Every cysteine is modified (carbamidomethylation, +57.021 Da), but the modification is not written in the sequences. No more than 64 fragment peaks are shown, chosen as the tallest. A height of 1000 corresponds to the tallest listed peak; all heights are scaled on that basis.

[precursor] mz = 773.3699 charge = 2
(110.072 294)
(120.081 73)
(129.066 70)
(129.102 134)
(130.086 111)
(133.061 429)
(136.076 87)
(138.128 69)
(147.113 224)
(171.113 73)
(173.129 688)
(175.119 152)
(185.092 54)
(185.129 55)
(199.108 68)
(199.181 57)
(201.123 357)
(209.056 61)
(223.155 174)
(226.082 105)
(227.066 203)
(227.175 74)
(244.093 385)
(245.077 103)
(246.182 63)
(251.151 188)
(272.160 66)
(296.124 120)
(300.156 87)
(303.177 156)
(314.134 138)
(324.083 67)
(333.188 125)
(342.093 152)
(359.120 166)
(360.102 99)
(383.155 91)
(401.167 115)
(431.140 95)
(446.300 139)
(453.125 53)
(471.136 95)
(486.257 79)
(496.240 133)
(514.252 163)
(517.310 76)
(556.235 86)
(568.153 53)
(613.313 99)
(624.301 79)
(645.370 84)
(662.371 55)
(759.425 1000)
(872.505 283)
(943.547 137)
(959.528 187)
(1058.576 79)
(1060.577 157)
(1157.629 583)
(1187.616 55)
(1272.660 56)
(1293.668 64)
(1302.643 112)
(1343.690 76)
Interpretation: DQDEDALPSESLVK
Certainty: very strong, 99%
Chemical formula: C64H104N16O28
Precursor mass error: +3.0 ppm
Explained intensity: 44%
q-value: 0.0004
Precursor neutral mass: 1544.725 Da
Ions assigned:
(110.072 294) ?
(120.081 73) ?
(129.066 70) ?
(129.102 134) y(1)-18
(130.086 111) y(1)-17
(133.061 429) ?
(136.076 87) ?
(138.128 69) ?
(147.113 224) y(1)
(171.113 73) ?
(173.129 688) ?
(175.119 152) ?
(185.092 54) ?
(185.129 55) ?
(199.108 68) ?
(199.181 57) ?
(201.123 357) ?
(209.056 61) ?
(223.155 174) ?
(226.082 105) b(2)-18
(227.066 203) b(2)-17
(227.175 74) ?
(244.093 385) b(2)
(245.077 103) ?
(246.182 63) y(2)
(251.151 188) ?
(272.160 66) ?
(296.124 120) internal PSE-18
(300.156 87) internal DAL
(303.177 156) ?
(314.134 138) internal PSE
(324.083 67) ?
(333.188 125) ?
(342.093 152) b(3)-17
(359.120 166) b(3)
(360.102 99) internal DED
(383.155 91) ?
(401.167 115) internal PSES
(431.140 95) internal DEDA
(446.300 139) y(4)
(453.125 53) ?
(471.136 95) b(4)-17
(486.257 79) ?
(496.240 133) ?
(514.252 163) internal PSESL
(517.310 76) ?
(556.235 86) ?
(568.153 53) ?
(613.313 99) ?
(624.301 79) ?
(645.370 84) ?
(662.371 55) y(6)
(759.425 1000) y(7)
(872.505 283) y(8)
(943.547 137) y(9)
(959.528 187) ?
(1058.576 79) y(10)
(1060.577 157) ?
(1157.629 583) ?
(1187.616 55) y(11)
(1272.660 56) ?
(1293.668 64) ?
(1302.643 112) y(12)
(1343.690 76) ?

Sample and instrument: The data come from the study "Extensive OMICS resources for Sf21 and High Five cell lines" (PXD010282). The study's record names Spodoptera frugiperda and Trichoplusia ni. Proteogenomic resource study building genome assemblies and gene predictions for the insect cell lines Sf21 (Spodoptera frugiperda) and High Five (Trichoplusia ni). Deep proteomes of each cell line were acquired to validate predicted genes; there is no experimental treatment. Sample details: strain: Sf21; material: cells; extract: tryptic peptides, high pH reversed-phase prefractionated; method: MaxQuant Andromeda peak list, HCD FTMS. The digestion used trypsin. Charge deconvolution was applied to those fragments whose charge was readable.